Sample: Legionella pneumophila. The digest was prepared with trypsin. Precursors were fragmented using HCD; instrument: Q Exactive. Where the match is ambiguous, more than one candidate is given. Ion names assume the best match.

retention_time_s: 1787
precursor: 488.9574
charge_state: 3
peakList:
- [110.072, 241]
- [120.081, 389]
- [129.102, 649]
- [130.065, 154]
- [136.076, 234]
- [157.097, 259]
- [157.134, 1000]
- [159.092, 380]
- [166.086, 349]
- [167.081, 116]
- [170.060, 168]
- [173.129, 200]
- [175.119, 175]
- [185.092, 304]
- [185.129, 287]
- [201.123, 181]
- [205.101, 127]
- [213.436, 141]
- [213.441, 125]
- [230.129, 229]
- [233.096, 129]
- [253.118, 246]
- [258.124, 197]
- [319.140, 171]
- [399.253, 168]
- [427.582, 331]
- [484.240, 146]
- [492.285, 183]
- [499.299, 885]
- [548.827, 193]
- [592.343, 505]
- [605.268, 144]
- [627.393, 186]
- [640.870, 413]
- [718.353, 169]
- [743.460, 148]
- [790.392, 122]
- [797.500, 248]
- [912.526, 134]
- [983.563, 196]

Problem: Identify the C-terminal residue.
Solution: R, that is, arginine.

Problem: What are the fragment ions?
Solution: 175.12 is y1 +R, 499.30 is y4 +PVQ, 627.39 is y5 +K, 797.50 is y7 +GL, 399.25 is y7^2+, 912.53 is y8 +D, 983.56 is y9 +A, 492.29 is y9^2+, 548.83 is y10^2+ +I, 592.34 is y11^2+ +S, 640.87 is y12^2+ +P, 427.58 is y12^3+, 185.13 is b2 +AL, 157.13 is a2, 157.10 is internal PS-CO, 167.08 is internal PS-H2O, 173.13 is internal SI-CO, 185.09 is internal PS, 201.12 is internal SI, 484.24 is internal PSIAD

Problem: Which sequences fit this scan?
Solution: ALPSIADGLKPVQR, high